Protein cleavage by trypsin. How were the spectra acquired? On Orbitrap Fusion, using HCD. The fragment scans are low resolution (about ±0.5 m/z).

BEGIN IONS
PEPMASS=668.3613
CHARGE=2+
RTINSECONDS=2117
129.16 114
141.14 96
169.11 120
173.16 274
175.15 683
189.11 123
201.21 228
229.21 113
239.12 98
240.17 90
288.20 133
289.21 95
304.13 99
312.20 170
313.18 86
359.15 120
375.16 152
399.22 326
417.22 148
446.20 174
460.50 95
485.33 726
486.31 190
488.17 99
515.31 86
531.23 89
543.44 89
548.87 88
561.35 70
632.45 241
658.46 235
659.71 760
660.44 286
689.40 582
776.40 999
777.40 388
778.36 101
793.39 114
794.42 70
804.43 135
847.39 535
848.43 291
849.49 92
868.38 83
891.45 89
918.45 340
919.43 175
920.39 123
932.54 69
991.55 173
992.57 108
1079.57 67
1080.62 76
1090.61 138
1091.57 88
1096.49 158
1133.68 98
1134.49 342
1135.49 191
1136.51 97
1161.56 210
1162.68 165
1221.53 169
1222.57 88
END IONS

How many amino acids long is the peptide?
12 residues.

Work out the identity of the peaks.
m/z 175.15: y1
m/z 515.31: y5
m/z 793.39: y7
m/z 1096.49: y9
m/z 548.87: y9²⁺
m/z 169.11: b2
m/z 543.44: b5
m/z 658.46: b6
m/z 991.55: b9
m/z 1090.61: b10
m/z 1161.56: b11
m/z 229.21: y2-NH3
m/z 399.22: y4-NH3
m/z 776.40: y7-NH3
m/z 932.54: y8-NH3
m/z 1079.57: y9-NH3
m/z 804.43: b7-NH3
m/z 141.14: a2
m/z 359.15: a4
m/z 659.71: parent-H2O²⁺
m/z 777.40: y7-NH3 13C
m/z 794.42: y7 13C
m/z 992.57: b9 13C
m/z 1091.57: b10 13C
m/z 1162.68: b11 13C

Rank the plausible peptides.
* APAFRDYVAVAR (0.99)

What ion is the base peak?
Ion: y7-NH3. m/z: 776.40. Corresponds to the last 7 residues (DYVAVAR), charge 1+ after loss of ammonia.

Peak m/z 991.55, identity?
The annotation at m/z 991.55 is b9, which stands for the first 9 residues (APAFRDYVA), charge 1+.

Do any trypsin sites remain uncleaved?
Count: 1. Location: after R5.